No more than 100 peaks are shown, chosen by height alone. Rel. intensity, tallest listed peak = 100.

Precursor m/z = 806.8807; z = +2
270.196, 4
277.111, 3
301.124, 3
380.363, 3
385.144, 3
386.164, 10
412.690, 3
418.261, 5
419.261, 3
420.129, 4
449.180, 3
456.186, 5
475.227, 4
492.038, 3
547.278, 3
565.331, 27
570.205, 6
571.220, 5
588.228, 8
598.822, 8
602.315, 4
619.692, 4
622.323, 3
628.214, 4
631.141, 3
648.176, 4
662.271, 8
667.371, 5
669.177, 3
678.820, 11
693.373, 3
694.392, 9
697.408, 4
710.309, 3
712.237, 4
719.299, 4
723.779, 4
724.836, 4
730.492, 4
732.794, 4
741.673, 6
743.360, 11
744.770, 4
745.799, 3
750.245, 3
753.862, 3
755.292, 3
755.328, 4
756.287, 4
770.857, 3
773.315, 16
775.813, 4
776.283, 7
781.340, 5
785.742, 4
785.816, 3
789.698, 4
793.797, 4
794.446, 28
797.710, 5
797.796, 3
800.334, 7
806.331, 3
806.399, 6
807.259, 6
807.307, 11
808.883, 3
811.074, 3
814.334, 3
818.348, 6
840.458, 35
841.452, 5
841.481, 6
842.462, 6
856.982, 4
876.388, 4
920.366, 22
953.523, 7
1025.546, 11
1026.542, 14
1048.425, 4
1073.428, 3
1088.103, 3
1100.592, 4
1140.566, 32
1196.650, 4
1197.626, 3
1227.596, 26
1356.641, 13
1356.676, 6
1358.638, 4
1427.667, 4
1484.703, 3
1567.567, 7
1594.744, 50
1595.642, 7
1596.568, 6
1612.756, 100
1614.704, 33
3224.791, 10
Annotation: b(4) at 386.164; y(4) at 418.261; y(4) isotope at 419.261; y(5) at 565.331; b(6)-H2O at 570.205; b(6) at 588.228; y(12)++ at 678.820; b(8)-H2O at 755.292; b(8)-NH3 at 756.287; b(8) at 773.315; y(7) at 840.458; b(9) at 920.366; y(9) at 1025.546; b(10) at 1048.425; y(10) at 1140.566; y(11) at 1227.596; y(12) at 1356.641; y(13) at 1427.667; y(14) at 1484.703; parent at 1612.756
Proposed peptide: (+57.02)-AGAESDGQFQFTGIK (prob. 80%) or another sequence or form (prob. 20%)

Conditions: Derived from Mus musculus. The sample: material: sperm; genotype: wild type; extract: urea lysate, trypsin digest. Peptides were produced with trypsin as the protease. Acquired on timsTOF Pro.